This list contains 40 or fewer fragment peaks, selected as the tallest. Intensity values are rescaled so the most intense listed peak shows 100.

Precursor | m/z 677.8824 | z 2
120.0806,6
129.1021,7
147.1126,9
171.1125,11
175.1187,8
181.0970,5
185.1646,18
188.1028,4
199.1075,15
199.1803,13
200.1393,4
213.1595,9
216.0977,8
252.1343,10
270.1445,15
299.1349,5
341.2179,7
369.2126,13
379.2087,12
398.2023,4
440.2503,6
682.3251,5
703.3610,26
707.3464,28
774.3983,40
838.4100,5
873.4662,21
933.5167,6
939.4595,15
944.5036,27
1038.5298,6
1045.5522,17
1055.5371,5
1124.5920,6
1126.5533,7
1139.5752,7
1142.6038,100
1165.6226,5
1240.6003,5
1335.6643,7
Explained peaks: 129.1021 = y(1)-H2O | 147.1126 = y(1) | 171.1125 = AV internal | 181.0970 = PT-H2O internal | 185.1646 = a(2) | 199.1075 = PT internal | 213.1595 = b(2) | 252.1343 = PTA-H2O internal | 270.1445 = PTA internal | 369.2126 = PTAV internal | 440.2503 = PTAVA internal | 703.3610 = y(7) | 774.3983 = y(8) | 873.4662 = y(9) | 944.5036 = y(10) | 1045.5522 = y(11) | 1124.5920 = y(12)-H2O | 1142.6038 = y(12)
Peptide: VLPTAVAGGEEALK, 99%
Mods: none | Monoisotopic mass: 1353.7504 Da | Matched intensity: 67% | Backbone bonds with an ion: 7 of 13 | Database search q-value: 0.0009 | Specificity: one end was not made by the enzyme | Stretches of unproven order: V1-L2, G8-L13

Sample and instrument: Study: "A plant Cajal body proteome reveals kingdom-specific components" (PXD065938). Taxonomy: Nicotiana benthamiana. Recorded for this sample: material: leaf nuclear fractions and isolated Cajal bodies; extract: fluorescence-activated sorted nuclei and particles, crosslink reversed; method: label-free, Orbitrap Exploris 480, top20 HCD; pooled peak list. Protease: trypsin. Charge deconvolution was applied to those fragments whose charge was readable.